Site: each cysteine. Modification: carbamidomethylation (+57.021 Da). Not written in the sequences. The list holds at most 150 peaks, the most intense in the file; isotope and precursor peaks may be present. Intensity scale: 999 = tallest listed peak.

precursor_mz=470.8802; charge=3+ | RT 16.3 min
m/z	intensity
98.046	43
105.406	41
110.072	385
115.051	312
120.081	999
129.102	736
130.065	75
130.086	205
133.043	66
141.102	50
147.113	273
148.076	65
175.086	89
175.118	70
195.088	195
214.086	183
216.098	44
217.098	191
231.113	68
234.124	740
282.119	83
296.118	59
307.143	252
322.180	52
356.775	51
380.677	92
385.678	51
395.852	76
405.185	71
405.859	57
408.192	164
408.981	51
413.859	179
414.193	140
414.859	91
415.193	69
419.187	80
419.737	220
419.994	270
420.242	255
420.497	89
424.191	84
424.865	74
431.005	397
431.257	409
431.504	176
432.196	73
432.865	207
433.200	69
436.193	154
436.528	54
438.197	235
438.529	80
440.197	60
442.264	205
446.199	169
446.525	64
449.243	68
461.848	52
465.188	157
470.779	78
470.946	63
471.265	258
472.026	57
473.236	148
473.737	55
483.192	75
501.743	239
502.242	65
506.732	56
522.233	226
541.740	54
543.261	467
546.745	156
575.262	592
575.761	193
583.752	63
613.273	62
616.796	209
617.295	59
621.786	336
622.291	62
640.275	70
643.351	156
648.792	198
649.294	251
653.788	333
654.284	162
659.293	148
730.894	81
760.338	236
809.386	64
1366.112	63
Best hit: NFM(ox)K(gg)THNTCK
ID confidence: 99%
Competing matches: none found
Elemental formula: C57H91N19O19S2; Monoisotopic mass: 1409.6180 Da; Explained intensity: 47%; Cleavages seen: 9 of 9; Protein's organism: Mus musculus
Peak labels: y1 (147.113), y2 (307.143), y3 (408.192), y4 (522.233), y5 (659.293), y6 (760.338), y6^2+ (380.677), y7^2+ (501.743), y8^2+ (575.262), y9^2+ (648.792), y9^3+ (432.865), y1-H2O (129.102), y1-NH3 (130.086), y8-CH4SO^2+ (543.261), y9-CH4SO^2+ (616.796), y9-NH3^2+ (640.275), b6-H2O^2+ (436.193), a2 (234.124), H immonium (110.072), F immonium (120.081), C(cam) immonium (133.043), y9^3+ iso1 (433.200), y7^2+ iso1 (502.242), y8^2+ iso1 (575.761), y9-CH4SO^2+ iso1 (617.295), y9^2+ iso1 (649.294)

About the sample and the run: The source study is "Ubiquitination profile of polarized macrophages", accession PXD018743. The specimen is from Mus musculus. The sample: material: macrophages; treatment: vehicle (PBS); extract: K-ε-GG ubiquitin remnant peptide enrichment. The digestion used trypsin. MS instrument: Q Exactive | fragmentation: HCD.